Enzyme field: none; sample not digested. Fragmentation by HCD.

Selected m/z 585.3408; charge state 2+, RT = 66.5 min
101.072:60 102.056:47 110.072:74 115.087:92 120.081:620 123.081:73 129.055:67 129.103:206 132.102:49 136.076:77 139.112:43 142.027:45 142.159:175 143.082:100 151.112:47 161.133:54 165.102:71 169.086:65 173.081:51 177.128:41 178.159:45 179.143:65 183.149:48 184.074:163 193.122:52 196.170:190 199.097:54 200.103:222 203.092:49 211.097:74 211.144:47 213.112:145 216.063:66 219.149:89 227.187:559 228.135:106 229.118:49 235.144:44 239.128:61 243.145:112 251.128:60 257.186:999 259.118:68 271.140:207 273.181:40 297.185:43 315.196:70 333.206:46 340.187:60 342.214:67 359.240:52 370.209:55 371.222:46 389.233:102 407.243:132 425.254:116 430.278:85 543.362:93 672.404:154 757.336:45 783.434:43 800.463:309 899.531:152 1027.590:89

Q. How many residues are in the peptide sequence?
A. Number of residues: 12.

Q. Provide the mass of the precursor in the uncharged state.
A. Subtract 1.00728 from the m/z and multiply the result by 2: 1168.667 Da.

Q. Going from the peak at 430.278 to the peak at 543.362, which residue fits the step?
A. Observed difference: 113.084. Matching residue: leucine or isoleucine (L/I). Residue mass: 113.084.

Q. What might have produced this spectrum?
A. AAGAVQELARAL
Estimated confidence: 0.99

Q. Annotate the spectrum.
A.
101.072  immonium Q
102.056  immonium E
115.087  a2
132.102  y1
143.082  b2
200.103  b3
228.135  internal-GAV
243.145  a4
271.140  b4
342.214  y3-NH3
359.240  y3
370.209  b5
430.278  y4
543.362  y5
672.404  y6
783.434  y7-NH3
800.463  y7
899.531  y8
1027.590  y10

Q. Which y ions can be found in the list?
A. y1, y3, y4, y5, y6, y7, y8 and y10.

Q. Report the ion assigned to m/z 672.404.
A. m/z 672.404 is identified as y6, representing the last 6 residues (ELARAL), charge 1+.